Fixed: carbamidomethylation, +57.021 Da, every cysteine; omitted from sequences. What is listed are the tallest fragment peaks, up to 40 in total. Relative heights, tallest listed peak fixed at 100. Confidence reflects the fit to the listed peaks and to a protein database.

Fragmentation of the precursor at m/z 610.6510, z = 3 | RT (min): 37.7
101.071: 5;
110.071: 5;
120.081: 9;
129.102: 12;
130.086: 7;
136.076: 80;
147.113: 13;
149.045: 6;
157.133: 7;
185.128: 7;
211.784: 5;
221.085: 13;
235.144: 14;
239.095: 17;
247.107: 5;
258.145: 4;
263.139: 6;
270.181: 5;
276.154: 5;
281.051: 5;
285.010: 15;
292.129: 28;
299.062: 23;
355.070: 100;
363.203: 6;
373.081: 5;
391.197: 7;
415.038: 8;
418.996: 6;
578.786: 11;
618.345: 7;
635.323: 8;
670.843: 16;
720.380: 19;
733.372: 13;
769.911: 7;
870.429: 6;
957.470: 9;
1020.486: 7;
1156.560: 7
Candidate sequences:
1. GAYVVAIAQSHN[Deamidated]KDVEK: 0.98
Chemical formula: C80H128N22O27 | Calculated monoisotopic mass: 1828.9319 Da | Error: -0.4 ppm | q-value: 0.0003 | Protein match: Glutamine--fructose-6-phosphate aminotransferase [isomerizing] (glmS, Q18CK9) | Observed mass: 1828.931 Da | Order not shown by the fragments: G1-Y3, V5-A6, A8-Q9, D14-V15
Fragment annotation:
- y1 +K, 147.113
- y2 +E, 276.154
- y5 +KDV, 618.345
- y6 +N[Deamidated], 733.372
- y7 +H, 870.429
- y8 +S, 957.470
- y10 +AQ, 1156.560
- y10²⁺, 578.786
- y11²⁺ +I, 635.323
- y13²⁺ +VA, 720.380
- y14²⁺ +V, 769.911
- b3 +GAY, 292.129
- b4 +V, 391.197
- b13²⁺, 670.843
- y1-H2O, 129.102
- y1-NH3, 130.086
- y2-H2O, 258.145
- a2, 101.071
- a4, 363.203
- AI-CO internal, 157.133
- AI internal, 185.128
- YV-CO internal, 235.144
- YV internal, 263.139
- VVA internal, 270.181
- Imm-H, 110.071
- Imm-Y, 136.076

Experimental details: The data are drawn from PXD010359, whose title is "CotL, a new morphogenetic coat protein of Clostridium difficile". Origin (species): Clostridioides difficile 630. Sample conditions: strain: 630; material: spores; extract: total spore proteins, urea 8 M. The proteins were cleaved with trypsin. How were the spectra acquired? On Q Exactive HF, using HCD.